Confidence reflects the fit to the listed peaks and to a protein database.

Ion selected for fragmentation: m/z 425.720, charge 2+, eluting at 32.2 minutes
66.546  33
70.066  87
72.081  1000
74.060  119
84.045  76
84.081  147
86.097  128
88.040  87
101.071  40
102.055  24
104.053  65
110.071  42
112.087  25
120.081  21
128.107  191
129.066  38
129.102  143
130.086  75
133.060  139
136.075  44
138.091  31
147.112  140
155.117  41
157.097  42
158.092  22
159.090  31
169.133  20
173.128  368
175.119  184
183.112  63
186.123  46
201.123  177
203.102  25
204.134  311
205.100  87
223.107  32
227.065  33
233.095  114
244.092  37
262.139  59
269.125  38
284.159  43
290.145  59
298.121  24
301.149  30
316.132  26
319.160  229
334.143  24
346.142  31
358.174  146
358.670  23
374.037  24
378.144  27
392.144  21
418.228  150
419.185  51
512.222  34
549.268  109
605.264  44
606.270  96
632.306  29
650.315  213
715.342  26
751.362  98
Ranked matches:
  VTTMVDGK | 0.99
Calculated mass: 849.4266 Da
Peak annotations: y1 (147.11) | y2 (204.13) | y3 (319.16) | y4 (418.23) | y5 (549.27) | y6 (650.32) | y7 (751.36) | b2 (201.12) | y1-H2O (129.10) | y1-NH3 (130.09) | y2-H2O (186.12) | y3-H2O (301.15) | y6-H2O (632.31) | b2-H2O (183.11) | b3-H2O (284.16) | a2 (173.13) | int(TT) (203.10) | int(TM-CO) (205.10) | int(TM) (233.10) | int(TTM-H2O) (316.13) | int(TTM) (334.14) | int(MVD) (346.14) | imm. V (72.08) | imm. T (74.06) | imm. K-NH3 (84.08) | imm. D (88.04) | imm. M (104.05)

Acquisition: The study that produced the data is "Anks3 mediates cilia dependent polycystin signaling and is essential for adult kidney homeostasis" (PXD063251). The sample derives from Mus musculus. The study asks how Anks3 mediates cilia-dependent polycystin signaling in the kidney. Anks3 was immunoprecipitated from primary kidney cell cultures of an inducible Pkd1 conditional mouse line, with (Pkd1 knockout) or without (wild type) in vitro doxycycline induction, three mice each. The Anks3 interactors and phosphorylation changes were compared by label-free proteomics. Experimental condition: strain: Pkd1 flox/flox; Pax8rtTA; TetOCre; material: primary kidney cell culture; extract: anti-Anks3 immunoprecipitate, 75 kDa gel band. Proteolysis: trypsin. Instrument used: Q Exactive Plus.